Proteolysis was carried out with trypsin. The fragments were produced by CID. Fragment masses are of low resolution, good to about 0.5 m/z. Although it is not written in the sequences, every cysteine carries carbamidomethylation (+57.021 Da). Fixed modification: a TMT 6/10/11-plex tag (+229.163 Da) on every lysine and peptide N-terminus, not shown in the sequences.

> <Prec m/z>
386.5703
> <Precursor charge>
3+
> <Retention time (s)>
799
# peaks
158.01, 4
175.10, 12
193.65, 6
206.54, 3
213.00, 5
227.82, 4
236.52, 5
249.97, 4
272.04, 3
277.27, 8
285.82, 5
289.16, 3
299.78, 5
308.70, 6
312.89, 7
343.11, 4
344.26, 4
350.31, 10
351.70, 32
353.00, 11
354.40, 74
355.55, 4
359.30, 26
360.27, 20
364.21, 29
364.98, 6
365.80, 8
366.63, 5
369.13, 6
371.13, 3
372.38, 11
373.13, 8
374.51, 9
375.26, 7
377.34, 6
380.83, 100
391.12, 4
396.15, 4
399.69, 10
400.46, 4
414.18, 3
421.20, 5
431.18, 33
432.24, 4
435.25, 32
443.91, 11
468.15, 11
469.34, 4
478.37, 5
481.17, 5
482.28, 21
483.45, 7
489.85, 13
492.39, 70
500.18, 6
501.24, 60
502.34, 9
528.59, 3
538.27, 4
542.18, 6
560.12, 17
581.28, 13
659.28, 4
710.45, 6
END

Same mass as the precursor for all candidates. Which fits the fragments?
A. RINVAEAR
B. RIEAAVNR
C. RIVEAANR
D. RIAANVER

C: RIVEAANR. Matched b and y ion counts: 6 for A, 8 for B, 13 for C and 6 for D.

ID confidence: 99%
Assigned peaks:
175.10	y1
289.16	y2
431.18	y4
560.12	y5
659.28	y6
364.21	b4²⁺
399.69	b5²⁺
435.25	b6²⁺
492.39	b7²⁺
482.28	b2-NH3
581.28	b3-NH3
380.83	precursor-H2O³⁺
432.24	y4 M+1
483.45	b2-NH3 M+1